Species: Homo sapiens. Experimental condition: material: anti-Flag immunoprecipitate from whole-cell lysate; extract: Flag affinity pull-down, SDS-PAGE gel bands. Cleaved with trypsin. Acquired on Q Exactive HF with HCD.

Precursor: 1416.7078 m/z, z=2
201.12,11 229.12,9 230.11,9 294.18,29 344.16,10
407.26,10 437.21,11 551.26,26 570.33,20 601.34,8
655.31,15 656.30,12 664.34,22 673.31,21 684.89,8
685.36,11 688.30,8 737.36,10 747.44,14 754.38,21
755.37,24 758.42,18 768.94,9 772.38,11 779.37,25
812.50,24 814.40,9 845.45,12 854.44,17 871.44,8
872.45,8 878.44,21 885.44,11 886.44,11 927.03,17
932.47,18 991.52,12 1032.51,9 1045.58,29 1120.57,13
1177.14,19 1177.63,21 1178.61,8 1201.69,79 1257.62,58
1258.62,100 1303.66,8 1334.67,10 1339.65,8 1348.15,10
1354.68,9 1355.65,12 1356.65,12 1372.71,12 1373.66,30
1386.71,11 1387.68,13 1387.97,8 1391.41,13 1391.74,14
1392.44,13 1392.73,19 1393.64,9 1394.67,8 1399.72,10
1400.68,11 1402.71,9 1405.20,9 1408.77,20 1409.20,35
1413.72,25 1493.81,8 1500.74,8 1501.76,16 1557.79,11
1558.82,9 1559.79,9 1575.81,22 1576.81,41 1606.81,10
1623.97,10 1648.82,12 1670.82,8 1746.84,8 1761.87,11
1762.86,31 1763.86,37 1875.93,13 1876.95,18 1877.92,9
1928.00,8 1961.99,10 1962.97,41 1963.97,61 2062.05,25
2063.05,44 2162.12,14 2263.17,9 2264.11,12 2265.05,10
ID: DLTQNTVVSINFKDPQFAEDYIFK (secure)
Modifications: none
Elemental formula: C130H194N30O41
Calculated monoisotopic mass: 2831.4018 Da
Precursor error: -0.3 ppm
Matched intensity: 26%
Bonds covered: 14 of 23
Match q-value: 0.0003
Source protein: 5'-3' exoribonuclease 2 (XRN2, Q9H0D6)
Residues: 744-767
Stretches of unproven order: D1-L2, T3-T6, S9-I10, N11-F12, K13-D14, P15-Q16, F23-K24
Peak identities: 294.18 -> y2; 407.26 -> y3; 570.33 -> y4; 685.36 -> y5; 814.40 -> y6; 885.44 -> y7; 1032.51 -> y8; 1257.62 -> y10; 1500.74 -> y12; 1761.87 -> y14; 1961.99 -> y16; 229.12 -> b2; 673.31 -> b6; 772.38 -> b7; 871.44 -> b8; 1575.81 -> b14; 655.31 -> b6-H2O; 656.30 -> b6-NH3; 754.38 -> b7-H2O; 755.37 -> b7-NH3; 854.44 -> b8-NH3; 1557.79 -> b14-H2O; 1334.67 -> b23-H2O++; 201.12 -> a2; 344.16 -> int. TQN; 688.30 -> int. PQFAED; 872.45 -> b8 M+1; 886.44 -> y7 M+1; 1576.81 -> b14 M+1